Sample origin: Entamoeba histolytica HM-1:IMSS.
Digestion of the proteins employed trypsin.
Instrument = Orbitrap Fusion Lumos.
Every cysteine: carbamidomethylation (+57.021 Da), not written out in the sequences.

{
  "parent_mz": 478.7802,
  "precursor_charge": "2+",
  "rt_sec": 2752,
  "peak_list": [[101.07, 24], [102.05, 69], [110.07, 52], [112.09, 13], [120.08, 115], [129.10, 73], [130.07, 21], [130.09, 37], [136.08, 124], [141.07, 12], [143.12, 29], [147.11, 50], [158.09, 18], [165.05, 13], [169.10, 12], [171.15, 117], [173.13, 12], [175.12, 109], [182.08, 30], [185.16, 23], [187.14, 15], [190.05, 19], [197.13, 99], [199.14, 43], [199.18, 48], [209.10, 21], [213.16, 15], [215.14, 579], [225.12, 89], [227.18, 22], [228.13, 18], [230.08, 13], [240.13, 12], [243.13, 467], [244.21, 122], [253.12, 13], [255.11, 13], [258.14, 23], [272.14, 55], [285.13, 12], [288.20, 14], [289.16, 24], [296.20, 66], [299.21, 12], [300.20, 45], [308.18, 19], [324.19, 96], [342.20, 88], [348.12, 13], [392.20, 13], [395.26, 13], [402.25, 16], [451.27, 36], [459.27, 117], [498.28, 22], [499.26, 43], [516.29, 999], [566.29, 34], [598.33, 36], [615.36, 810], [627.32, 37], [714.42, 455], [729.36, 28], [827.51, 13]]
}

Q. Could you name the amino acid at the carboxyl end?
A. That is arginine (R).

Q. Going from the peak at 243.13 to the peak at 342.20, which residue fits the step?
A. It works out to 99.07, which fits valine (V) (residue mass 99.07).

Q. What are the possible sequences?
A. ELVVGGINR
Confidence: firm

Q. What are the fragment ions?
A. 175.12 -> y1, 289.16 -> y2, 402.25 -> y3, 459.27 -> y4, 516.29 -> y5, 615.36 -> y6, 308.18 -> y6++, 714.42 -> y7, 827.51 -> y8, 243.13 -> b2, 342.20 -> b3, 158.09 -> y1-NH3, 272.14 -> y2-NH3, 499.26 -> y5-NH3, 598.33 -> y6-NH3, 225.12 -> b2-H2O, 324.19 -> b3-H2O, 102.05 -> a1, 215.14 -> a2, 171.15 -> internal VV-CO, 185.16 -> internal LV-CO, 199.14 -> internal VV, 213.16 -> internal LV, 228.13 -> internal IN, 112.09 -> immonium R-NH3

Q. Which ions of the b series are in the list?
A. b2 and b3.

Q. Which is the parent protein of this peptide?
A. Lysine--tRNA ligase (EHI_047810, C4M7X2), residues 234 to 242.

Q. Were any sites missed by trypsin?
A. The peptide contains none.